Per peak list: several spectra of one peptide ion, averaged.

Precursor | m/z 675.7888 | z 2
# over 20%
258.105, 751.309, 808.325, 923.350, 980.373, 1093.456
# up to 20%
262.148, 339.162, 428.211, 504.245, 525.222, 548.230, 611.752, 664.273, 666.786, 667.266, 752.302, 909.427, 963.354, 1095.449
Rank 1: GAELGDGSC(+57.02)NQSR
Probability correct: 99%
Competing matches: n/a
Calculated mass: 1349.5630 Da; Matched intensity: 86%; Order not fixed by the main ion series: G1-A2, N10-Q11, S12-R13
Ion assignments:
- 980.373: y9
- 808.325: y7
- 923.350: y8
- 1093.456: y10
- 751.309: y6
- 258.105: b3
- 664.273: y5
- 504.245: y4
- 428.211: b5
- 611.752: y11^2
- 262.148: y2
- 667.266: precursor-NH3^2
- 963.354: y9-NH3
- 752.302: y6 M+1
- 525.222: b6-H2O

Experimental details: The analysed material came from Zea mays. Fragmentation type: CID.